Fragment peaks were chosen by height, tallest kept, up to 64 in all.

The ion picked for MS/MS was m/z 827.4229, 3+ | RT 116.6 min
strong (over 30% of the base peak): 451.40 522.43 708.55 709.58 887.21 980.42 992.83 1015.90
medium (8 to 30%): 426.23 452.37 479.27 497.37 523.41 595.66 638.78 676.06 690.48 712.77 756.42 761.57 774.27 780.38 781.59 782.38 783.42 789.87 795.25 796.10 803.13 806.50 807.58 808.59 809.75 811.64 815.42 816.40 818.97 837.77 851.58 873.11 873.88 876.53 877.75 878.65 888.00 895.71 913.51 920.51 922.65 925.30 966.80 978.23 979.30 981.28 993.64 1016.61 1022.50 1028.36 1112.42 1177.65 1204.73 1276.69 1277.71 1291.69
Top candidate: SVAPAAPTSC[Carbamidomethyl]DFSPGDLVWAK[TMTpro], 99%
Formula: C105[13C]7H171N25[15N]2O34S; Calculated monoisotopic mass: 2479.2378 Da; Backbone bonds with an ion: 11 of 20; Source protein: DNA mismatch repair protein Msh6 (MSH6, P52701); Protein's organism: Homo sapiens; Neutral mass: 2479.247 Da; Stretches of unproven order: S1-A3, P4-A5, P7-S9, C10-D11, P14-L17
Peak labels: 426.23 = b5, 451.40 = y1, 452.37 = y1 isotope, 497.37 = b6, 522.43 = y2, 523.41 = y2 isotope, 595.66 = y8++, 690.48 = y3-H2O, 708.55 = y3, 709.58 = y3 isotope, 712.77 = y10++, 782.38 = b9, 807.58 = y4, 808.59 = y4 isotope, 887.21 = b18++, 980.42 = b19++, 992.83 = y15++, 1015.90 = b20++, 1028.36 = y16++, 1112.42 = y18++, 1276.69 = y9, 1277.71 = y9 isotope, 1291.69 = b13

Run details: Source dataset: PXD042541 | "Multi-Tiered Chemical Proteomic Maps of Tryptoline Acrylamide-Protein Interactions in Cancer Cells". Organism of origin: Homo sapiens. The sample: strain: Ramos; material: cells. Enzymatic digestion was performed using trypsin. Ions fragmented via CID. Low-resolution MS/MS; allow 0.5 m/z on fragment masses.